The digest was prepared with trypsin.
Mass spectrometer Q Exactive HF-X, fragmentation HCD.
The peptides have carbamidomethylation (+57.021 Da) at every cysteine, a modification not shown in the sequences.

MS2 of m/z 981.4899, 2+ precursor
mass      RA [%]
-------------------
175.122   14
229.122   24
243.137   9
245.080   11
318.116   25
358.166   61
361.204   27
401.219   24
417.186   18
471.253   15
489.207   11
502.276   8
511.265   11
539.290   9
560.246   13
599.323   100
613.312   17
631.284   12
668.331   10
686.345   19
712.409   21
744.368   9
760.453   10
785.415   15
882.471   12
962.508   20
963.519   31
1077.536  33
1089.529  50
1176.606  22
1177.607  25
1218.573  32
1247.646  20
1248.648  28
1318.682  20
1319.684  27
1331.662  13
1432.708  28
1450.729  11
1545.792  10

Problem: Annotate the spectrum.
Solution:
| m/z | ion |
|---|---|
| 175.122 | y1+ |
| 361.204 | y2+ |
| 1089.529 | y9+ |
| 1218.573 | y10+ |
| 1331.662 | y11+ |
| 1432.708 | y12+ |
| 1545.792 | y13+ |
| 318.116 | b3+ |
| 417.186 | b4+ |
| 613.312 | b6-H2O+ |

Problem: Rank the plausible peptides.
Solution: EGMVITIEPMINTGDWR
P(correct): 99%

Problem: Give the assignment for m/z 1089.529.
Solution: The annotation at m/z 1089.529 is y9+, which stands for the last 9 residues (PMINTGDWR), charge 1+.

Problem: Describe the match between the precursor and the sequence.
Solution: The deviation from the calculated m/z of 981.4766 is +13.5 ppm.

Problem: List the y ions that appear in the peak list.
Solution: y1, y2, y9, y10, y11, y12 and y13.

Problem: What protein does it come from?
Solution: Methionine aminopeptidase (map, A0A1D2LYX7, Brochothrix thermosphacta), residues 194 to 210; the same sequence is also encoded elsewhere (other genes: 1).